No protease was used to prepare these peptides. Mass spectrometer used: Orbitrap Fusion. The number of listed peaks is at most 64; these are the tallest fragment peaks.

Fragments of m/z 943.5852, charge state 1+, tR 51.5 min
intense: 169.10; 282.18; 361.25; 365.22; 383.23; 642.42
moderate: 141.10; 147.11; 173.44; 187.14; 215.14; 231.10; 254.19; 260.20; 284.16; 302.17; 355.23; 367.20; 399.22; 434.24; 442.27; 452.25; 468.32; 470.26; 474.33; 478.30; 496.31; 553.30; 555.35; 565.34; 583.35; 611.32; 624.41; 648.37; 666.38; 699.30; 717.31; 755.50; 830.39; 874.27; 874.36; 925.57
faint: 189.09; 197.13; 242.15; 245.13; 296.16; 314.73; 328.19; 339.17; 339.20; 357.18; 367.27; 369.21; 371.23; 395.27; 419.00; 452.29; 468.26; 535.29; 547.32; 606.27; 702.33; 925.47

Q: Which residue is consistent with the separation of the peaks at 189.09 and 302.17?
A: The step is 113.08; leucine or isoleucine (L/I) has residue mass 113.08 and matches it.

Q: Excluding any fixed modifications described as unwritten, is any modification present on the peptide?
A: No.

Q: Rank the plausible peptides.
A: STLPAITLK
Estimated confidence: 99%

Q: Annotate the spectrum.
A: 147.11 -> y1, 189.09 -> b2, 260.20 -> y2, 282.18 -> int(LPA), 302.17 -> b3, 361.25 -> y3, 371.23 -> a4, 383.23 -> int(TLPA), 395.27 -> int(LPAI), 399.22 -> b4, 442.27 -> a5, 452.25 -> b5-H2O, 470.26 -> b5, 474.33 -> y4, 496.31 -> int(PAITL), 555.35 -> a6, 565.34 -> b6-H2O, 583.35 -> b6, 624.41 -> y6-H2O, 642.42 -> y6, 666.38 -> b7-H2O, 755.50 -> y7, 925.57 -> precursor-H2O

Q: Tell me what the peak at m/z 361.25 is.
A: Peak at m/z 361.25, assigned y3: the last 3 residues (TLK), charge 1+.